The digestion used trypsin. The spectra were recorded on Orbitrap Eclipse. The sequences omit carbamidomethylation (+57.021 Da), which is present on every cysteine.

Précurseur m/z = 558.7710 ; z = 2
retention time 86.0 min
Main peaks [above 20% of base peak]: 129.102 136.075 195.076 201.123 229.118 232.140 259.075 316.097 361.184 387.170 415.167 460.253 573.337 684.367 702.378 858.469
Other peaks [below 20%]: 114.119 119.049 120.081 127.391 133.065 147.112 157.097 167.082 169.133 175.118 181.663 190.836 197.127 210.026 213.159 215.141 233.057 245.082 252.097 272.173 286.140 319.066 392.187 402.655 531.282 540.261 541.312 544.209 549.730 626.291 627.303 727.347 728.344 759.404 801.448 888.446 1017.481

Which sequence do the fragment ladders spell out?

The neutral mass calculated from the precursor m/z 558.7710 and charge 2+ is 1115.527 Da.

y series, reading in from the C-terminus, initial value water plus a proton (19.018):
y1 175.118: +156.100 = R
y2 232.140: +57.022 = G
y3 361.184: +129.044 = E
y4 460.253: +99.069 = V
y5 573.337: +113.084 = L/I
y6 702.378: +129.041 = E
y7 801.448: +99.070 = V
y8 858.469: +57.021 = G
Step from the final y ion to the whole peptide (MH+): 258.07 = maybe E + E

The b series is read from the N-terminus and starts from a proton (1.007):
b2 259.075: +258.068 = maybe E + E
b3 316.097: +57.022 = G
b4 415.167: +99.070 = V
b5 544.209: +129.042 = E

These steps get as far as [258.068]GVELVEGR, leaving the gaps open. L = Leu or Ile.

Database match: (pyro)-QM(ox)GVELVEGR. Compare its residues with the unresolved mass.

(pyro)-QM(ox) weighs 258.067, for the gap of 258.068.
Calculated mass 1115.528 Da; observed 1115.527 Da.

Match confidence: 99%
Assigned peaks:
ion	m/z
y1	175.12
y2	232.14
y3	361.18
y4	460.25
y5	573.34
y6	702.38
y7	801.45
y8	858.47
b2	259.08
b3	316.10
b4	415.17
b5	544.21
y6-H2O	684.37
b2-CH4SO	195.08
b3-CH4SO	252.10
a4	387.17
int(GV-CO)	129.10
int(GV)	157.10
int(VE-CO)	201.12
int(LV)	213.16
int(VE)	229.12
int(GVE)	286.14